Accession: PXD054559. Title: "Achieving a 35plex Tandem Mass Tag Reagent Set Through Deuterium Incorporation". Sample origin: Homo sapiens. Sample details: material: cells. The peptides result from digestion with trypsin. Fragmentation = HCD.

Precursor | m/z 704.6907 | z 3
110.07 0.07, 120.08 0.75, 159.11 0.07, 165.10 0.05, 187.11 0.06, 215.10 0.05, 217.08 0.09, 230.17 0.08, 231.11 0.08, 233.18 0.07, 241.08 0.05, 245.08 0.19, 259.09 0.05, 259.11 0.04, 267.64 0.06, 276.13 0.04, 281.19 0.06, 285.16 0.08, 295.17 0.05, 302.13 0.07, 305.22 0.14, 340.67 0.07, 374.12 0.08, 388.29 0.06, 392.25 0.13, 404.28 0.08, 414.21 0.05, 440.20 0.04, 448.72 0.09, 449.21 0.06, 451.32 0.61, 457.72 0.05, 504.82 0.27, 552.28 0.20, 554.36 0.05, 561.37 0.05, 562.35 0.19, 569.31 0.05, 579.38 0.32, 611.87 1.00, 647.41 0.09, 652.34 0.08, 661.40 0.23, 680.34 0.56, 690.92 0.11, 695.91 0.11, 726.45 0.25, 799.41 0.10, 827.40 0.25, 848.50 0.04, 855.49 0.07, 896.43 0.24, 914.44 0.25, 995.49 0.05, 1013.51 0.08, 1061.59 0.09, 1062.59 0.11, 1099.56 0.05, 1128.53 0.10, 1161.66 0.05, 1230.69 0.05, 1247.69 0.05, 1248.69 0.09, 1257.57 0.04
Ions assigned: y1 +K[TMTpro] at 451.32, y2 +Q at 579.38, y3 +F at 726.45, y4 +E at 855.49, y6 +DE at 1099.56, b1 +[TMTpro]-S at 392.25, b2 +C[Carbamidomethyl] at 552.28, b3 +Q at 680.34, b4 +F at 827.40, b5 +S at 914.44, b6 +V at 1013.51, b7 +D at 1128.53, b8 +E at 1257.57, y2-H2O at 561.37, y2-NH3 at 562.35, b5-H2O at 896.43, b6-H2O at 995.49, a3 at 652.34, a4 at 799.41, int. SV-CO at 159.11, int. SV at 187.11, int. VD at 215.10, int. DE-CO at 217.08, int. EE-H2O at 241.08, int. DE at 245.08, int. EE at 259.09, int. QF at 276.13, int. SVD at 302.13, int. DEE at 374.12, immonium F at 120.08, whole tag at 305.22
Interpretation: [TMTpro]-SC[Carbamidomethyl]QFSVDEEFQK[TMTpro], probability 99%
Elemental formula: C80[13C]14H144N18[15N]4O30S
Calculated monoisotopic mass: 2111.0491 Da
Precursor mass error: +0.6 ppm
Intensity explained: 60%
Bond coverage: 11 of 11